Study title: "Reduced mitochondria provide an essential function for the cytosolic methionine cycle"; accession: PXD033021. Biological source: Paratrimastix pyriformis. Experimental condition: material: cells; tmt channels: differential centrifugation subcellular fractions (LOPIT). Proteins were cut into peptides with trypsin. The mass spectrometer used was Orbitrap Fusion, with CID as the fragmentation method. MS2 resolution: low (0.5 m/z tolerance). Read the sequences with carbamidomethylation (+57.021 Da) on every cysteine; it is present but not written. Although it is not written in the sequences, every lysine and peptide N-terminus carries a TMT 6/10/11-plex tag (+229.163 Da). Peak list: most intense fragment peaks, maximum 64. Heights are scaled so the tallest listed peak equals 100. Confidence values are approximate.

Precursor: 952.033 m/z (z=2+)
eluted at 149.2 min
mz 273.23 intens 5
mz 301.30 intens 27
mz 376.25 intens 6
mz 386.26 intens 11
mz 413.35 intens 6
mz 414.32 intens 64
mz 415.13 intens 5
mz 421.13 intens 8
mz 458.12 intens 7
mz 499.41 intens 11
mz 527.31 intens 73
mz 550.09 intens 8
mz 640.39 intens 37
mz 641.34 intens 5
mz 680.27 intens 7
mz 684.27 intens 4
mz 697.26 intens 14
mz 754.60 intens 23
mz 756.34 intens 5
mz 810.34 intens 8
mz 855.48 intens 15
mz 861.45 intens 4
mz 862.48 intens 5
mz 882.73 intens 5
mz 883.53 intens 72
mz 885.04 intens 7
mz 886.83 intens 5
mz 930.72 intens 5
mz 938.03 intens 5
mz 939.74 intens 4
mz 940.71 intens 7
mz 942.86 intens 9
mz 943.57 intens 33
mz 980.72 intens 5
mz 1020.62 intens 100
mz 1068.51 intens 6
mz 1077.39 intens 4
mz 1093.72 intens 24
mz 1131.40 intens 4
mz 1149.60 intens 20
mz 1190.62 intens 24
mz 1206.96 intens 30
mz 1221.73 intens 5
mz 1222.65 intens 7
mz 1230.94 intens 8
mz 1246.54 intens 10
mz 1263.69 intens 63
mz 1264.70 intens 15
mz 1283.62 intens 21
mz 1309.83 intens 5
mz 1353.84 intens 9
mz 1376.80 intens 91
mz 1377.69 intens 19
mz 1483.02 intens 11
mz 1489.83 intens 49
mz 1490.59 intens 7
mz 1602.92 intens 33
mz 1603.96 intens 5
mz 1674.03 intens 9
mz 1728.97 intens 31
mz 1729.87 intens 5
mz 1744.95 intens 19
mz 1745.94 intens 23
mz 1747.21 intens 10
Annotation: 421.13 = y3+, 697.26 = y5+, 810.34 = y6+, 1020.62 = y8+, 1149.60 = y9+, 1263.69 = y10+, 1376.80 = y11+, 1489.83 = y12+, 1602.92 = y13+, 301.30 = b1+, 414.32 = b2+, 527.31 = b3+, 640.39 = b4+, 754.60 = b5+, 883.53 = b6+, 980.72 = b7+, 1093.72 = b8+, 1206.96 = b9+, 1353.84 = b10+, 1483.02 = b11+, 1728.97 = b13+, 680.27 = y5-NH3+, 1246.54 = y10-NH3+, 386.26 = a2+, 499.41 = a3+, 855.48 = a6+, 942.86 = p-H2O++, 415.13 = b2+ 13C, 641.34 = b4+ 13C, 1264.70 = y10+ 13C, 1377.69 = y11+ 13C, 1603.96 = y13+ 13C, 1729.87 = b13+ 13C
Potential peptides:
1. ALIINEPLIFEMDR (confidence 0.99)
Modifications: only the fixed ones
Monoisotopic mass: 1902.0488 Da
Matched intensity: 77%
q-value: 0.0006
Observed mass: 1902.051 Da